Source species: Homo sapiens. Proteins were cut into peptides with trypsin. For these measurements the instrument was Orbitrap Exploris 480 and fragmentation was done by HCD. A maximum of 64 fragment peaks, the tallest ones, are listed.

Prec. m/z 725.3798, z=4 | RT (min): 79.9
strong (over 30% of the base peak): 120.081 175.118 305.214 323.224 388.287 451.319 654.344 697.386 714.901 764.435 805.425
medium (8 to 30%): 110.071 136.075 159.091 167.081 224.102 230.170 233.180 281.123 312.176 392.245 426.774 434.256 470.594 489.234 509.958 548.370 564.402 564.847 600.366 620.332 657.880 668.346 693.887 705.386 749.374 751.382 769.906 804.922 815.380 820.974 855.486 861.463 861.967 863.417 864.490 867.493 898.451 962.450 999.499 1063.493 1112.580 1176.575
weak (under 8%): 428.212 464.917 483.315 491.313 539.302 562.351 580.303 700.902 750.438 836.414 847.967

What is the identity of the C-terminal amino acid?
That is arginine (R).

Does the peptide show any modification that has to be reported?
Yes. Modification(s): a TMTpro tag on the N-terminus, a TMTpro tag on K6 and oxidation on M13.

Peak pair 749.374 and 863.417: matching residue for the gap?
Taking the difference yields 114.043, in agreement with asparagine (N), residue mass 114.043.

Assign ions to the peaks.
{"175.12": "y1", "312.18": "y2", "539.30": "y4", "668.35": "y5", "815.38": "y6", "962.45": "y7", "1063.49": "y8", "1176.58": "y9", "434.26": "b1", "620.33": "b2", "749.37": "b3", "863.42": "b4", "705.39": "b6^2", "769.91": "b7^2", "805.43": "b8^2", "861.97": "b9^2", "751.38": "y6-64", "898.45": "y7-64", "999.50": "y8-64", "1112.58": "y9-64", "110.07": "H immonium", "120.08": "F immonium", "159.09": "W immonium", "305.21": "cleaved tag"}

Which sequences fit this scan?
(tmtpro)-EWENNK(tmtpro)EALLTFM(ox)EQVHR 0.99

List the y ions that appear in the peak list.
y1, y2, y4, y5, y6, y7, y8 and y9.